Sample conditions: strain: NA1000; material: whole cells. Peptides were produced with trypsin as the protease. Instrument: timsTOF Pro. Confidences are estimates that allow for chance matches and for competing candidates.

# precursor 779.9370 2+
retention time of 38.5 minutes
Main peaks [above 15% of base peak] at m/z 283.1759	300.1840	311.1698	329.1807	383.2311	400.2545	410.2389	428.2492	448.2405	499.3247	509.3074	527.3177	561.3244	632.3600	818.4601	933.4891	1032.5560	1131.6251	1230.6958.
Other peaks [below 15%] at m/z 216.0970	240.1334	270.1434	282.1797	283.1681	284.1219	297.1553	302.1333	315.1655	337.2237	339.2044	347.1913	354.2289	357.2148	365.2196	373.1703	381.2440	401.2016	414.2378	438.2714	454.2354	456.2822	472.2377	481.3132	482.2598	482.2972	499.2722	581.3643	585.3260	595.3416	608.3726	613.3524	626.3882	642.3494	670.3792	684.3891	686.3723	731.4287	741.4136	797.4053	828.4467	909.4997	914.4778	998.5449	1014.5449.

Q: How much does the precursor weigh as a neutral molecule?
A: The calculation (m/z − 1.00728) × 2 returns 1557.859 Da.

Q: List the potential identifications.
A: AGSLVVVDSVALTEAK (99%)

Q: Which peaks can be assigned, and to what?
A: [(216.0970, "b3"), (284.1219, "VDS-H2O internal"), (302.1333, "VDS internal"), (311.1698, "b4-H2O"), (329.1807, "b4"), (347.1913, "y3"), (357.2148, "GSLV internal"), (373.1703, "DSVA internal"), (400.2545, "a5"), (401.2016, "VVDS internal"), (410.2389, "b5-H2O"), (428.2492, "b5"), (448.2405, "y4"), (499.3247, "a6"), (509.3074, "b6-H2O"), (527.3177, "b6"), (561.3244, "y5"), (608.3726, "b7-H2O"), (626.3882, "b7"), (632.3600, "y6"), (731.4287, "y7"), (741.4136, "b8"), (818.4601, "y8"), (828.4467, "b9"), (909.4997, "b10-H2O"), (933.4891, "y9"), (998.5449, "b11"), (1014.5449, "y10-H2O"), (1032.5560, "y10"), (1131.6251, "y11"), (1230.6958, "y12")]

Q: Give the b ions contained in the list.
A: b3, b4, b5, b6, b7, b8, b9 and b11.